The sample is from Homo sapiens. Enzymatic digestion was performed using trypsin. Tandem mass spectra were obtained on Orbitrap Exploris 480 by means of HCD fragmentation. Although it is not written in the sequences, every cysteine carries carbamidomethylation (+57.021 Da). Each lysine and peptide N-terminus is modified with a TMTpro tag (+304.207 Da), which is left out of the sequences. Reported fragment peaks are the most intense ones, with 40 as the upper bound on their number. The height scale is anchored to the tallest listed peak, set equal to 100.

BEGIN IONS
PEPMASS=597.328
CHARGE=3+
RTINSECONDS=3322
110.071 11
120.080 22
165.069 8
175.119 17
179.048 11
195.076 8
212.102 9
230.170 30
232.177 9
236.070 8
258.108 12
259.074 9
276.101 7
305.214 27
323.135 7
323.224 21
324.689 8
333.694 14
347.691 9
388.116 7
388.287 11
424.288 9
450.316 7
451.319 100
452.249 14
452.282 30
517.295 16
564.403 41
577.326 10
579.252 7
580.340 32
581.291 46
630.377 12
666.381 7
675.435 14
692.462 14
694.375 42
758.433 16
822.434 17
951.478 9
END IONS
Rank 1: M(+15.99)ELQEM(+15.99)QLK - 0.50 or M(+15.99)EIQEM(+15.99)QLK - 0.50
Mass alone cannot separate the I and L versions.
Precursor neutral mass: 1788.962 Da
Assigned peaks under the best match: y_1+ 451.32, y_2+ 564.40, y_3+ 692.46, b_1+ 452.25, b_2+ 581.29, b_3+ 694.38, b_4+ 822.43, b_5+ 951.48, y_3-NH3+ 675.44, b_2-CH4SO+ 517.30, b_3-CH4SO+ 630.38, b_4-CH4SO+ 758.43, a_3+ 666.38, internal-QE 258.11, internal-M(+15.99)Q 276.10, tag ion 305.21